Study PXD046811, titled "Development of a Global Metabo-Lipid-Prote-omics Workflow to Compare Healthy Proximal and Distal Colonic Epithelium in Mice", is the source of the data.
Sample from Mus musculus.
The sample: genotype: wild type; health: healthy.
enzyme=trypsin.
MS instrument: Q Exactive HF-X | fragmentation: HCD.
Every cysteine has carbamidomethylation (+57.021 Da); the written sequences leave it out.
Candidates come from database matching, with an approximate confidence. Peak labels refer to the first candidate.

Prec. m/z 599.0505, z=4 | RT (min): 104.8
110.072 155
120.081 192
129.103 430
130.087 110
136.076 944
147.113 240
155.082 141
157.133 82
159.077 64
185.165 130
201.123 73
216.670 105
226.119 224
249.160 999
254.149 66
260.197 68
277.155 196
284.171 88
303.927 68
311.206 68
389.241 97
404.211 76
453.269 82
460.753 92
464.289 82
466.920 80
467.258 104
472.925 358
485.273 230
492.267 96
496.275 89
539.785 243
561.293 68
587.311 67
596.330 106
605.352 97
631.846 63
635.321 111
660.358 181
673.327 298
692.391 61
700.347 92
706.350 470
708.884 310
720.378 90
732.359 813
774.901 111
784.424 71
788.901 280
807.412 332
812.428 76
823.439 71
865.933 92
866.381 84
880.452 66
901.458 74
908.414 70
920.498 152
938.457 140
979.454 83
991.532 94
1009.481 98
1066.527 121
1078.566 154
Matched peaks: 147.113 (y1), 260.197 (y2), 464.289 (y4), 823.439 (y7), 1066.527 (y9), 1009.481 (y18++), 673.327 (y18+++), 706.350 (y19+++), 277.155 (b2), 129.103 (y1-H2O), 130.087 (y1-NH3), 249.160 (a2), 485.273 (internal KLQD), 110.072 (H immonium), 120.081 (F immonium), 136.076 (Y immonium)
Possible sequences:
1) YIVN[Deamidated]GSHEANKLQDMLDGFIK	0.70
2) YIVNGSHEAN[Deamidated]KLQDMLDGFIK	0.20
3) anything else	0.10
Protein: Eukaryotic translation initiation factor 5 (Eif5, P59325)
Organism: Mus musculus
Measured neutral mass: 2392.173 Da